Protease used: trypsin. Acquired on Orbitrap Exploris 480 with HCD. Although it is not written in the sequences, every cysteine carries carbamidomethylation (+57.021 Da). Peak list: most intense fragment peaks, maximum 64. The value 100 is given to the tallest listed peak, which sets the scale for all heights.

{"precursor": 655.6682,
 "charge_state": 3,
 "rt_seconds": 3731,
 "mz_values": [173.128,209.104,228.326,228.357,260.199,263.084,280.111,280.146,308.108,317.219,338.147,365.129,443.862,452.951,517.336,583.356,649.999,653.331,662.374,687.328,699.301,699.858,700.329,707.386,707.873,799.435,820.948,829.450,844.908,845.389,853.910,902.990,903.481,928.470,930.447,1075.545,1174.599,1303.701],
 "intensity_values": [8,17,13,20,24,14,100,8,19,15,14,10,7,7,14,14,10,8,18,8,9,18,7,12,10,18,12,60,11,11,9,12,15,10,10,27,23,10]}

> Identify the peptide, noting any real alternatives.
CFGGLQKVFEHSSVELK [99%]

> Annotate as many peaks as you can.
260.199 -> y2+; 280.111 -> a2+; 308.108 -> b2+; 365.129 -> b3+; 649.999 -> precursor-NH3+++; 662.374 -> y6+; 687.328 -> b12-NH3++; 707.386 -> y12-NH3++; 799.435 -> y7+; 820.948 -> y15-NH3++; 829.450 -> y15++; 902.990 -> y16++; 928.470 -> y8+; 1075.545 -> y9+; 1174.599 -> y10+